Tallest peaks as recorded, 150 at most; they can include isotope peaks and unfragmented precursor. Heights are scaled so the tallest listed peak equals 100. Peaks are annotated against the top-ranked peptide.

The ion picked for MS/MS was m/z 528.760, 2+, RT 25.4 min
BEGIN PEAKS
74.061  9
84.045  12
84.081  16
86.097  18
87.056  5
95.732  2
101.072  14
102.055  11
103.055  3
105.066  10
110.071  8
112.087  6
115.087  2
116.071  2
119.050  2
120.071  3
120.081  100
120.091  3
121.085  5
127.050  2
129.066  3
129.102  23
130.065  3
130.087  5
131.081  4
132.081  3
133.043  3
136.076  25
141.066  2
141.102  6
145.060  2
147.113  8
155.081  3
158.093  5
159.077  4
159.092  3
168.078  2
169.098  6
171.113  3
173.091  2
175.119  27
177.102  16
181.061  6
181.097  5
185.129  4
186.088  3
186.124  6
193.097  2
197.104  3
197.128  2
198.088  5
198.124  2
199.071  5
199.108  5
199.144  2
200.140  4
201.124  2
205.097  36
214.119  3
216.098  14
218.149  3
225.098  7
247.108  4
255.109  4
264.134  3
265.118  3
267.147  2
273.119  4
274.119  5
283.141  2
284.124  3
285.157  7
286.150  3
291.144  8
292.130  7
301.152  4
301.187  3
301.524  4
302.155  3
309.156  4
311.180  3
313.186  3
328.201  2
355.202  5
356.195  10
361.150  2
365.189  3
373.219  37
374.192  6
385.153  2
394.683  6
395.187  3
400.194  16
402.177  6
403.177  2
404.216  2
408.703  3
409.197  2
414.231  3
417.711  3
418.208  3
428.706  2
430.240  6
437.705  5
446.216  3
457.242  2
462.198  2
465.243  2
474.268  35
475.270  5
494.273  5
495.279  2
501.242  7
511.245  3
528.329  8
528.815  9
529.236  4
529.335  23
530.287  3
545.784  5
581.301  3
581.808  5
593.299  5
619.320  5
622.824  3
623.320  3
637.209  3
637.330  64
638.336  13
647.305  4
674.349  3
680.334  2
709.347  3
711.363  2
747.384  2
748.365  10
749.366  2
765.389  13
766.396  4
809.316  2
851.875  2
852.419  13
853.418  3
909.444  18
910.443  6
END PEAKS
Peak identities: 175.119: y1 +R, 373.219: y3 +PT, 474.268: y4 +T, 637.330: y5 +Y, 765.389: y6 +Q, 852.419: y7 +S, 909.444: y8 +G, 205.097: b2 +FG, 292.130: b3 +S, 158.093: y1-NH3, 356.195: y3-NH3, 457.242: y4-NH3, 619.320: y5-H2O, 747.384: y6-H2O, 748.365: y6-NH3, 374.192: y6-H2O++, 417.711: y7-H2O++, 446.216: y8-H2O++, 274.119: b3-H2O, 402.177: b4-H2O, 177.102: a2, 264.134: a3, 127.050: internal GS-H2O, 145.060: internal GS, 171.113: internal TP-CO, 181.097: internal TP-H2O, 198.088: internal SQ-H2O, 199.108: internal TP, 216.098: internal SQ, 247.108: internal YT-H2O, 255.109: internal GSQ-H2O, 265.118: internal YT, 273.119: internal GSQ, 74.061: imm(T), 84.045: imm(Q-NH3), 101.072: imm(Q), 112.087: imm(R-NH3), 120.081: imm(F), 136.076: imm(Y), 121.085: imm(F) iso1, 403.177: b4-H2O iso1, 475.270: y4 iso1, 638.336: y5 iso1, 749.366: y6-NH3 iso1, 766.396: y6 iso1, 853.418: y7 iso1, 910.443: y8 iso1
Plausible peptides: {"FGSQYTPTR": "firm, 99%"}
Mods: none
Formula: C47H69N13O15
Intensity explained: 57%
Bonds covered: 7 of 8
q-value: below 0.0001
Protein: L,D-transpeptidase family protein (OGH68_22745, A0ABY6IAG3)
Residues: 201-209
Order not shown by the fragments: P7-T8

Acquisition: Sampled organism(s): Streptomyces peucetius subsp. caesius. Peptides were generated by digestion with trypsin. The measurements used Q Exactive HF as the mass spectrometer and HCD for fragmentation.